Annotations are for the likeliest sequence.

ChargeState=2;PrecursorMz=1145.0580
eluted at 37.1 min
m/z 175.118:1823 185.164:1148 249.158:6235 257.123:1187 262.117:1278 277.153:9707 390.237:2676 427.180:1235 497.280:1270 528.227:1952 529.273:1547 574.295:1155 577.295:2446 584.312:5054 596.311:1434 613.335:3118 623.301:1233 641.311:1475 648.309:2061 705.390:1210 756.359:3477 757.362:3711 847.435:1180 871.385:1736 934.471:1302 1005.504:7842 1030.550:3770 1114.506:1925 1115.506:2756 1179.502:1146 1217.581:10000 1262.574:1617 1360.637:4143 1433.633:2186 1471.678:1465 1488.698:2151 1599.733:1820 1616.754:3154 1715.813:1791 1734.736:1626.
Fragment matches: 175.118 -> y1+, 613.335 -> y6+, 847.435 -> y8+, 934.471 -> y9+, 1005.504 -> y10+, 1217.581 -> y12+, 1360.637 -> y13+, 1488.698 -> y14+, 1616.754 -> y15+, 1715.813 -> y16+, 262.117 -> b3+, 574.295 -> b6+, 596.311 -> y6-NH3+, 1471.678 -> y14-NH3+, 1599.733 -> y15-NH3+, 257.123 -> internal QQ, 427.180 -> internal E(me)PDA
Leading candidate: FGGAQLVQQE(me)PDASSFPNGGIR (fairly confident)
Modified residues: methylation on E10 | Theoretical neutral mass: 2288.1186 Da | Intensity explained: 43% | Bonds covered: 11 of 21 | Protein match: Glutamine synthetase, catalytic region (Fjoh_2345, A5FHE2) | Location: 118-139 | Protein's organism: Flavobacterium johnsoniae | Order not shown by the fragments: F1-G3, A4-L6, P11-D12, S15-F16, P17-I21

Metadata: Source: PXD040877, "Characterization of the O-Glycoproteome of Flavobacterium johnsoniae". Derived from Flavobacterium johnsoniae UW101. The peptides come from proteins digested with trypsin. Instrument = Orbitrap Fusion Lumos.